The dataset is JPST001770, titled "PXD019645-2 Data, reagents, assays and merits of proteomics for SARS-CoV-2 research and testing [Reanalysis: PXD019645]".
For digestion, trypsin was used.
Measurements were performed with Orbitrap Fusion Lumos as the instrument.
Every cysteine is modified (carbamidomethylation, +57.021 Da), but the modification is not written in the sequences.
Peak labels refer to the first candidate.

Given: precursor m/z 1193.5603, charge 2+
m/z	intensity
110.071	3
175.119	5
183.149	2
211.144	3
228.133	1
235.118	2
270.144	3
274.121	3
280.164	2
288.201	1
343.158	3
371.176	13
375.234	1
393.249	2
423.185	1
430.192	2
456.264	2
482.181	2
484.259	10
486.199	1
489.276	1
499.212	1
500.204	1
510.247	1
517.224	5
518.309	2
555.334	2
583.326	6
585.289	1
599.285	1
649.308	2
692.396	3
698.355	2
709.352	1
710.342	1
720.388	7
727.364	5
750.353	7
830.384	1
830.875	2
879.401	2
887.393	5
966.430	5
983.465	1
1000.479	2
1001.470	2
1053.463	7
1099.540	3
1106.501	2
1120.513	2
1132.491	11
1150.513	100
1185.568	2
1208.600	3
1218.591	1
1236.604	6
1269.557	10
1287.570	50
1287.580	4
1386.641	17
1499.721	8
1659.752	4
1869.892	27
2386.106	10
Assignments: 175.119 y1 +R; 288.201 y2 +I; 375.234 y3 +S; 489.276 y4 +N; 649.308 y5 +C; 750.353 y6 +T; 879.401 y7 +E; 966.430 y8 +S; 1053.463 y9 +S; 1150.513 y10 +P; 1287.570 y11 +H; 1386.641 y12 +V; 1499.721 y13 +L; 1659.752 y14 +C; 830.384 y14²⁺; 1869.892 y16 +PL; 517.224 b5; 727.364 b7 +PL; 887.393 b8 +C; 1000.479 b9 +L; 1099.540 b10 +V; 1236.604 b11 +H; 1106.501 b20²⁺; 1132.491 y10-H2O; 1269.557 y11-H2O; 270.144 b3-H2O; 499.212 b5-H2O; 500.204 b5-NH3; 709.352 b7-H2O; 710.342 b7-NH3; 1218.591 b11-H2O; 1208.600 a11; 2386.106 parent; 183.149 internal PL-CO; 211.144 internal PL; 228.133 internal LN; 235.118 internal HP; 274.121 internal LC; 343.158 internal LND; 371.176 internal PLC; 430.192 internal SLND; 484.259 internal PLCL; 486.199 internal DPLC; 510.247 internal CLVH; 583.326 internal PLCLV; 720.388 internal PLCLVH; 110.071 imm. H
Proposed peptide: SSLNDPLCLVHPSSETCNSIR - confident
Mods: only the fixed ones | Chemical formula: C97H160N30O36S2 | Monoisotopic mass: 2385.1053 Da | Precursor error: +0.3 ppm | Matched intensity: 92% | Observed mass: 2385.106 Da | Order not shown by the fragments: S1-D5, P6-L7